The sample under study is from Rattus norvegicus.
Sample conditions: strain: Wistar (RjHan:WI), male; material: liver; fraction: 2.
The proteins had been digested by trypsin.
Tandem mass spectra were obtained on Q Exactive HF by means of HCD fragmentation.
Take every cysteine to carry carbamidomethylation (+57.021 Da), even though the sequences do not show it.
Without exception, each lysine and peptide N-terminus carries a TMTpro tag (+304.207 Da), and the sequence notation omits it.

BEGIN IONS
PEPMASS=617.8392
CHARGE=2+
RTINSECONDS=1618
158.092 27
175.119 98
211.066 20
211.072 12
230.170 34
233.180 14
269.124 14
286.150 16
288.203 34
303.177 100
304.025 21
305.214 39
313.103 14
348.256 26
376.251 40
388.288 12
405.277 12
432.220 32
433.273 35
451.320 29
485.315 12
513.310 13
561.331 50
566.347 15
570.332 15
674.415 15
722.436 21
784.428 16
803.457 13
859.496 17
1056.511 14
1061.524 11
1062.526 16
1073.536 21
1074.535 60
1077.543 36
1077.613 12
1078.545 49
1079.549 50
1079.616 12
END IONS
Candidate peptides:
#1 QQIEEQR (prob. 0.50)
#2 QQLEEQR (prob. 0.50)
The I/L forms fit the peaks equally well.
Fragment annotation under the best match: [(303.177, "y2"), (175.119, "y1"), (561.331, "b2"), (305.214, "tag ion"), (433.273, "b1"), (432.220, "y3"), (158.092, "y1-NH3"), (286.150, "y2-NH3"), (674.415, "b3"), (803.457, "b4"), (405.277, "a1")]